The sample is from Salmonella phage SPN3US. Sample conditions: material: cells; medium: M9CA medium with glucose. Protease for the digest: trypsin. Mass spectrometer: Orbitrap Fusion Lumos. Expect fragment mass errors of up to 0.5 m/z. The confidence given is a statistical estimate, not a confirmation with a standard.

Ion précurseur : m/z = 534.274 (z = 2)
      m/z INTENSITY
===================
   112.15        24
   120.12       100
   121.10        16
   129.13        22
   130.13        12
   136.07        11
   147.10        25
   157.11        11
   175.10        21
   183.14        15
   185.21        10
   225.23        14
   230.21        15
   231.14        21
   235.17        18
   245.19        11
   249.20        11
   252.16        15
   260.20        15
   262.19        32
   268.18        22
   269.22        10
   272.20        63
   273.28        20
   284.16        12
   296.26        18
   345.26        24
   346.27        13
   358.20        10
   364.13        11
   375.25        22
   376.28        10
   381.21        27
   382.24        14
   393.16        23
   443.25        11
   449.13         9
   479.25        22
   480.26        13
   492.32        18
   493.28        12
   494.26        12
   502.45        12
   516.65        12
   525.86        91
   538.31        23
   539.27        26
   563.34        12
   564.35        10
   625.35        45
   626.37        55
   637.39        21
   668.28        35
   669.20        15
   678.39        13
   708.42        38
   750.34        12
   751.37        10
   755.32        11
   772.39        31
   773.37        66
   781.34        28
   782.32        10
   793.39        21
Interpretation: [-17.0265]-QAIFSYLDK
Match confidence: secure, 99%
Molecular formula: C51H74N10O15
Monoisotopic mass: 1066.5335 Da
Backbone bonds with an ion: 8 of 8
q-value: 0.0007
Measured neutral mass: 1066.533 Da
Ion assignments: 147.10 (y1), 262.19 (y2), 375.25 (y3), 538.31 (y4), 625.35 (y5), 772.39 (y6), 112.15 (b1), 183.14 (b2), 296.26 (b3), 443.25 (b4), 129.13 (y1-H2O), 358.20 (y3-NH3), 268.18 (a3), 120.12 (imm. F), 136.07 (imm. Y)